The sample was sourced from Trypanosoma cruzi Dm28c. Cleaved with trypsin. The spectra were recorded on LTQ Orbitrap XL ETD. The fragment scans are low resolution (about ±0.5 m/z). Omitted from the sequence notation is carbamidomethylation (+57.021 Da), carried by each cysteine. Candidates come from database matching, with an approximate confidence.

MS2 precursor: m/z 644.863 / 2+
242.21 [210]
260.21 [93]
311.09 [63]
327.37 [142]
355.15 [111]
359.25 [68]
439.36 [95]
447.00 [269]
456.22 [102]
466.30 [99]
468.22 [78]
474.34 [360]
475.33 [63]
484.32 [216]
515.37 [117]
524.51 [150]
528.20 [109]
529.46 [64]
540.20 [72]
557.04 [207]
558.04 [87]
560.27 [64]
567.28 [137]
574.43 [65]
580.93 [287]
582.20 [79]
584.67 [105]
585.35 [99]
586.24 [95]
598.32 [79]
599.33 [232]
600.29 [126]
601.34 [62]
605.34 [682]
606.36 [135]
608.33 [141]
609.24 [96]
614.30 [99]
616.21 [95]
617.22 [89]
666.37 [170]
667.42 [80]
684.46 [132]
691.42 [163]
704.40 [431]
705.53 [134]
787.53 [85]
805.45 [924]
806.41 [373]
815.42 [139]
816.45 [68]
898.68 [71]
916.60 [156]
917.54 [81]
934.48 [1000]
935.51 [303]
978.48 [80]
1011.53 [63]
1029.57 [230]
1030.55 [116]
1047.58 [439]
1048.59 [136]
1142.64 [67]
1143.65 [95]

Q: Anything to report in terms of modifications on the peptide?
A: No, none to report.

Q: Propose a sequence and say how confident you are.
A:
* AGILETVMDVLK, 99%

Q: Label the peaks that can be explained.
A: 260.21 -> y2; 359.25 -> y3; 474.34 -> y4; 605.34 -> y5; 704.40 -> y6; 805.45 -> y7; 934.48 -> y8; 468.22 -> y8++; 1047.58 -> y9; 524.51 -> y9++; 580.93 -> y10++; 355.15 -> b4; 484.32 -> b5; 585.35 -> b6; 684.46 -> b7; 815.42 -> b8; 1029.57 -> b10; 1143.65 -> y10-NH3; 466.30 -> b5-H2O; 567.28 -> b6-H2O; 666.37 -> b7-H2O; 1011.53 -> b10-H2O; 242.21 -> b3 or y2-H2O; 456.22 -> a5 or y4-H2O; 475.33 -> y4 iso1; 606.36 -> y5 iso1; 667.42 -> b7-H2O iso1; 705.53 -> y6 iso1; 806.41 -> y7 iso1; 816.45 -> b8 iso1; 935.51 -> y8 iso1; 1048.59 -> y9 iso1

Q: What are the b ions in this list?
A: b4, b5, b6, b7, b8 and b10.